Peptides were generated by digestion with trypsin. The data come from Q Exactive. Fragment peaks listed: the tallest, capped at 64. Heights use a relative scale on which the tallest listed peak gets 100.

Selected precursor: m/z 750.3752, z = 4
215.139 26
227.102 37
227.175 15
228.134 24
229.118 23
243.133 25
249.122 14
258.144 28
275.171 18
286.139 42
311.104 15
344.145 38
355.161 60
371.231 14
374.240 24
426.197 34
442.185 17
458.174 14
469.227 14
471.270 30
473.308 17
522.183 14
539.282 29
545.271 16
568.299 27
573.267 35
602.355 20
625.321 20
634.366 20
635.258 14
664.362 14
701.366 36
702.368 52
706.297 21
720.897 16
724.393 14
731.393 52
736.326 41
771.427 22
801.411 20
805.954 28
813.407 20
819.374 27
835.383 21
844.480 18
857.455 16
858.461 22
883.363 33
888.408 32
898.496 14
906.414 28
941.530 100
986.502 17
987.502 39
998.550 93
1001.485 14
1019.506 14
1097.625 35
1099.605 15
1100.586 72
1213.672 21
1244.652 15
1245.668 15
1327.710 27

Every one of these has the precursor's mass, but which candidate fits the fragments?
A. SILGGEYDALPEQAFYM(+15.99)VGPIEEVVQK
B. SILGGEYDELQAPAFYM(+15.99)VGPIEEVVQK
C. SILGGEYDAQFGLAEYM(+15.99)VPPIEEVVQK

A (SILGGEYDALPEQAFYM(+15.99)VGPIEEVVQK). Matching b and y ions: 16 for A, 14 for B and 12 for C.

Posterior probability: 99%
Peak annotations: y2 275.171, y3 374.240, y4 473.308, y5 602.355, y6 731.393, y7 844.480, y8 941.530, y8++ 471.270, y9 998.550, y10 1097.625, y11 1244.652, y14++ 813.407, b4 371.231, b8 835.383, b9 906.414, b10 1019.506, y2-NH3 258.144, b6-H2O 539.282, b9-H2O 888.408, b10-H2O 1001.485, internal-LGG 228.134, internal-PEQ 355.161, internal-PEQA 426.197, internal-FYM(+15.99) 458.174, internal-PIEE 469.227, internal-PIEEV 568.299, internal-PEQAF 573.267, internal-PEQAFY 736.326